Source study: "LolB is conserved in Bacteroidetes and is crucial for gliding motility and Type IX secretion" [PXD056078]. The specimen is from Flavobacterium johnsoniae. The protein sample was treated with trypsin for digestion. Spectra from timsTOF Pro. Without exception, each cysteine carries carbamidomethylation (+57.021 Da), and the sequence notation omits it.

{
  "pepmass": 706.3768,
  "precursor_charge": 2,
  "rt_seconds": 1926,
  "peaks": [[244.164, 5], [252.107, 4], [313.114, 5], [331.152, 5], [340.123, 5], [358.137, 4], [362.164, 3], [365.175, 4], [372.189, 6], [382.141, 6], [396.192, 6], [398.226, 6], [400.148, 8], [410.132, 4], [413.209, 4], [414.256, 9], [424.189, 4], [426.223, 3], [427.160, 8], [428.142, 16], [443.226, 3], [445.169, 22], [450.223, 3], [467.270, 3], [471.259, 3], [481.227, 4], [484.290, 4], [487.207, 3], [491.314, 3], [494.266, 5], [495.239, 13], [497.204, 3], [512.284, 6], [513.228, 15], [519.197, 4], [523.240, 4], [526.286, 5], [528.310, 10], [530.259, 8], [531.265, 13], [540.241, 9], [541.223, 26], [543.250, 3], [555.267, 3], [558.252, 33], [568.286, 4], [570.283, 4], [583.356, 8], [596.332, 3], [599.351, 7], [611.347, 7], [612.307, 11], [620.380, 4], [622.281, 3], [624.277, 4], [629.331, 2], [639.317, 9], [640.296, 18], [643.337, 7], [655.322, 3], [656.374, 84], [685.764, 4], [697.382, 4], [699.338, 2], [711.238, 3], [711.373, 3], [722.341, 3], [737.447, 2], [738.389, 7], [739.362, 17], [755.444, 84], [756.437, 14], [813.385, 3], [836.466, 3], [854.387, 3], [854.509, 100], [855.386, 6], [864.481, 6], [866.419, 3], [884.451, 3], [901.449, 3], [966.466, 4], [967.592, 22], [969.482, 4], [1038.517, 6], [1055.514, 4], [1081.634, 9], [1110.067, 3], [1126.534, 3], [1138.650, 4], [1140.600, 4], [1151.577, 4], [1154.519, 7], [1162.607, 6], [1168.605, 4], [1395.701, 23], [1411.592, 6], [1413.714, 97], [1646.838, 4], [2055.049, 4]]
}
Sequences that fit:
1) DASGNIVVGANGLPK 0.99
Molecular formula: C60H102N18O21; Explained intensity: 54%; Bonds covered: 10 of 14; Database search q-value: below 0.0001; Precursor neutral mass: 1410.739 Da; Order taken from the database: D1-S3, N11-G12, P14-K15
What each peak is: 244.164 [y2], 528.310 [y5], 599.351 [y6], 656.374 [y7], 755.444 [y8], 854.509 [y9], 967.592 [y10], 1081.634 [y11], 1138.650 [y12], 445.169 [b5], 558.252 [b6], 884.451 [b10], 1055.514 [b12], 1168.605 [b13], 313.114 [b4-18], 427.160 [b5-18], 428.142 [b5-17], 540.241 [b6-18], 541.223 [b6-17], 639.317 [b7-18], 640.296 [b7-17], 738.389 [b8-18], 739.362 [b8-17], 1151.577 [b13-17], 530.259 [a6], 1140.600 [a13], 697.382 [prec-18(2+)], 372.189 [internal SGNI]